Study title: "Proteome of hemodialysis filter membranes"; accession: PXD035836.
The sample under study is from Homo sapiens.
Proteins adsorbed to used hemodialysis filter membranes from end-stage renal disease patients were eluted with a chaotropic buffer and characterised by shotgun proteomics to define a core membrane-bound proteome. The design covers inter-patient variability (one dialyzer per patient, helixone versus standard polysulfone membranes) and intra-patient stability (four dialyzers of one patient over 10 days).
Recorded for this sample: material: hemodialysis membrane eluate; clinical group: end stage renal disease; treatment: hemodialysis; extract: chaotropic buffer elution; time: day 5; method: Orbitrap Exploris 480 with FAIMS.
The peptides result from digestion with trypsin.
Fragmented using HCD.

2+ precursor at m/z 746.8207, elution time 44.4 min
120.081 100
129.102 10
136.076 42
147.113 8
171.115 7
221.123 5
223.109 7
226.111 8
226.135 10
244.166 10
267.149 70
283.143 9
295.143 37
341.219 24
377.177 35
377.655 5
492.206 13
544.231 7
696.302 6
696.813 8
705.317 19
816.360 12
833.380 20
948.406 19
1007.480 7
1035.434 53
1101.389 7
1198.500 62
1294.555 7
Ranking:
1. FFYSDQNVDSRD, probability 0.99
Molecular formula: C65H89N17O24; Theoretical neutral mass: 1491.6266 Da; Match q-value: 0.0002; Neutral mass: 1491.627 Da; Order not shown by the fragments: N7-V8, S10-D12
Fragment annotation:
377.177,y3
492.206,y4
705.317,y6
833.380,y7
948.406,y8
1035.434,y9
1198.500,y10
295.143,b2
816.360,y7-NH3
267.149,a2
120.081,Imm-F
136.076,Imm-Y